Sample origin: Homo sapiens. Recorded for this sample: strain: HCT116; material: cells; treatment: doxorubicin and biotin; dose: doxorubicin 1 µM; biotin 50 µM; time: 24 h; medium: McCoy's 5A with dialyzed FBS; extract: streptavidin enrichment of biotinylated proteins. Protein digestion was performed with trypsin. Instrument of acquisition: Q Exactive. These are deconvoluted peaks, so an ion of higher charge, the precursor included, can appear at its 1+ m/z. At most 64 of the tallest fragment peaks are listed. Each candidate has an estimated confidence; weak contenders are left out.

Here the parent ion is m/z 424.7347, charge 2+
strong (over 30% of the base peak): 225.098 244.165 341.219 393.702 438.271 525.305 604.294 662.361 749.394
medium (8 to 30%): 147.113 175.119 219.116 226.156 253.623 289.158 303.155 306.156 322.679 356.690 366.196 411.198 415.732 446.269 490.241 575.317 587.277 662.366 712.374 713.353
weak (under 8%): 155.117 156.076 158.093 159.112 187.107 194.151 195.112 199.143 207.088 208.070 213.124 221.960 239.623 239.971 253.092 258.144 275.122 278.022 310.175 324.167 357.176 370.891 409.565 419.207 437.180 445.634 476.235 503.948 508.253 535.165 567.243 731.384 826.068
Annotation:
147.113,y1
159.112,a2
187.107,b2
195.112,PP internal
207.088,SH-H2O internal
225.098,SH internal
226.156,y2-H2O
244.165,y2
303.155,b6++
306.156,b3-H2O
322.679,y6-H2O++
324.167,b3
341.219,y3
366.196,y7-H2O++
411.198,b4
415.732,prec-H2O++
419.207,HSPP internal
438.271,y4
490.241,b5-H2O
508.253,b5
525.305,y5
662.361,y6
731.384,y7-H2O
749.394,y7
Best candidate: VSHSPPPK - almost certain
PTMs: none
Molecular formula: C38H61N11O11
Monoisotopic mass: 847.4552 Da
Share of listed intensity explained: 63%
Cleavages seen: 7 of 7
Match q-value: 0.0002
Precursor neutral mass: 847.455 Da